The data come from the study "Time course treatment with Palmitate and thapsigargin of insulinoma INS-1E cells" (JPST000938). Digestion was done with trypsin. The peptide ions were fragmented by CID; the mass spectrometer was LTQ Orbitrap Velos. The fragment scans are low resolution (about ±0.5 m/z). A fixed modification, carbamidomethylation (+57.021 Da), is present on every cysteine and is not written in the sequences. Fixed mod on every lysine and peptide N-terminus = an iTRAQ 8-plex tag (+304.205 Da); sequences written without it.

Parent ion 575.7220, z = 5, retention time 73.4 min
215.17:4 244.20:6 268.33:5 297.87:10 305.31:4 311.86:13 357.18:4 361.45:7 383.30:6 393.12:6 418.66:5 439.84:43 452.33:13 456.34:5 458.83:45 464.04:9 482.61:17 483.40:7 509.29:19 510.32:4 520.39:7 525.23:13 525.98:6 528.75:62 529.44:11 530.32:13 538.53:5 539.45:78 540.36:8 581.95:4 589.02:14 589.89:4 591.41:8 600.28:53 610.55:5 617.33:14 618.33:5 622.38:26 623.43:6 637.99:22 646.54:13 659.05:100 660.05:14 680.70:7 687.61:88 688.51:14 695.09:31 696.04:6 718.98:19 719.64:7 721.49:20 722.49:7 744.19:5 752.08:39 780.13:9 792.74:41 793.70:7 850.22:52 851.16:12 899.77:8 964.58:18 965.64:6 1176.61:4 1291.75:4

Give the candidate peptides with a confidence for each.
M[+15.9949]GLVDQLVDPLGPGIKSPEER (very strong, 99%)

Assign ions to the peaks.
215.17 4 unassigned
244.20 6 unassigned
268.33 5 unassigned
297.87 10 unassigned
305.31 4 unassigned
311.86 13 b3++
357.18 4 unassigned
361.45 7 unassigned
383.30 6 unassigned
393.12 6 unassigned
418.66 5 unassigned
439.84 43 unassigned
452.33 13 b1
456.34 5 unassigned
458.83 45 y10+++
464.04 9 unassigned
482.61 17 unassigned
483.40 7 unassigned
509.29 19 b2
510.32 4 b2 M+1
520.39 7 unassigned
525.23 13 unassigned
525.98 6 unassigned
528.75 62 y12+++
529.44 11 unassigned
530.32 13 y4
538.53 5 unassigned
539.45 78 b7++
540.36 8 unassigned
581.95 4 y7++
589.02 14 b8++
589.89 4 unassigned
591.41 8 unassigned
600.28 53 y14+++ or y5-NH3
610.55 5 y8++
617.33 14 y5
618.33 5 y5 M+1
622.38 26 b3
623.43 6 b3 M+1
637.99 22 y15+++
646.54 13 b9++
659.05 100 y9++
660.05 14 unassigned
680.70 7 unassigned
687.61 88 y10++
688.51 14 unassigned
695.09 31 b10++
696.04 6 unassigned
718.98 19 y17+++
719.64 7 unassigned
721.49 20 b4
722.49 7 b4 M+1
744.19 5 y11++
752.08 39 unassigned
780.13 9 b12++
792.74 41 y12++
793.70 7 unassigned
850.22 52 y13++
851.16 12 unassigned
899.77 8 y14++
964.58 18 b6
965.64 6 b6 M+1
1176.61 4 b8
1291.75 4 b9

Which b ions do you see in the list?
b1, b2, b3, b4, b6, b7, b8, b9, b10 and b12.

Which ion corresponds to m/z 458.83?
Assignment for m/z 458.83: y10+++, i.e. the last 10 residues (GPGIKSPEER), charge 3+.

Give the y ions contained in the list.
y4, y5, y7, y8, y9, y10, y11, y12, y13, y14, y15 and y17.

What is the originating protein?
Trifunctional enzyme subunit alpha, mitochondrial (Hadha, Q64428, Rattus norvegicus), residues 215 to 235.